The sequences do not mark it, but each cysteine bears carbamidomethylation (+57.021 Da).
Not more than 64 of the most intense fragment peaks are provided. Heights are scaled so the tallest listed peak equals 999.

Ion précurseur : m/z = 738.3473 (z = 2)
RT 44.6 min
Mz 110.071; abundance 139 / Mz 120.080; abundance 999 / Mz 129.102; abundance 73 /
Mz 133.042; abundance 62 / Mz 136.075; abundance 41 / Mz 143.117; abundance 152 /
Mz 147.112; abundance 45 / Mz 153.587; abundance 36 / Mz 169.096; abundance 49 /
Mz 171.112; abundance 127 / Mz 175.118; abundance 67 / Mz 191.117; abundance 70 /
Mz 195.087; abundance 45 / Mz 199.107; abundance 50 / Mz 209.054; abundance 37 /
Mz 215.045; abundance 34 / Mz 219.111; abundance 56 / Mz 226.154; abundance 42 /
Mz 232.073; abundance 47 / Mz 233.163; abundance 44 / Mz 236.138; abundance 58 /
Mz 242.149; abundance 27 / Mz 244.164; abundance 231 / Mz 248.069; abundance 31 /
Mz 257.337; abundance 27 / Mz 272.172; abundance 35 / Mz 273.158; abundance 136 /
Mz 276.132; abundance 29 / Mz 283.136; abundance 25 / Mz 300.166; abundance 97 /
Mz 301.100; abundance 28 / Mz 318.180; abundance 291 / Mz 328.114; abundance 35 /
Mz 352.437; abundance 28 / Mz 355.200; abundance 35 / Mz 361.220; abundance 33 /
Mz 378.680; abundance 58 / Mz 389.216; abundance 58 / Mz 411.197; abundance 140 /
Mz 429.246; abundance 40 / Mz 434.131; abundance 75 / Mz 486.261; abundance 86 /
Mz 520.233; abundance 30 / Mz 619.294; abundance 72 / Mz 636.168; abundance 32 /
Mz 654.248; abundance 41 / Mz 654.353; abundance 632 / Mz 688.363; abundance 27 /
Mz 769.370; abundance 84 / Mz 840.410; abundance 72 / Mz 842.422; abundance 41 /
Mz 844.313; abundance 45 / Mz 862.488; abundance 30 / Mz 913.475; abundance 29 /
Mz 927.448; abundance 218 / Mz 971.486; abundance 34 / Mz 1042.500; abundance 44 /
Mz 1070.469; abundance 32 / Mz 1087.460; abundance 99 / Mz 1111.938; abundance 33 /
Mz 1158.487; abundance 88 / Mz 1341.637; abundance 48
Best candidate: GLFACSADPAGGQPK
Posterior probability: 99%
PTMs: only the fixed ones | Formula: C63H98N18O21S | Calculated mass: 1474.6875 Da | Precursor mass error: -5.0 ppm | Intensity explained: 72% | Backbone bonds with an ion: 11 of 14 | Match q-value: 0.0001 | Species: Nitrospira moscoviensis | Neutral mass: 1474.680 Da | Stretches of unproven order: G1-L2, P9-A10, G12-Q13
What each peak is:
120.08  immonium F
129.10  y1-18
133.04  immonium C(cam)
143.12  a2
147.11  y1
169.10  int. PA
171.11  b2
191.12  int. FA-28
219.11  int. FA
226.15  y2-18
232.07  int. AC
244.16  y2
248.07  int. CS
283.14  int. GQP
300.17  b3-18
318.18  b3
355.20  y3-17
361.22  a4
389.22  b4
411.20  int. PAGGQ
429.25  y4
434.13  int. CSAD
486.26  y5
654.35  y7
769.37  y8
840.41  y9
927.45  y10
1087.46  y11

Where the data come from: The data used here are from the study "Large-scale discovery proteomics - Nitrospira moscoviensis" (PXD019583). Sample organism: Nitrospira moscoviensis. The sample: run type: fraction series; strain: M-1; genome: NZ_CP011801.1; material: cells; medium: NOB mineral salts medium with nitrite; setting: membrane bioreactor, steady state; extract: soluble protein fraction, high pH reversed-phase fractionated; fraction: high pH fraction 4. Proteins were cut into peptides with trypsin. What were the spectra measured on? Q Exactive.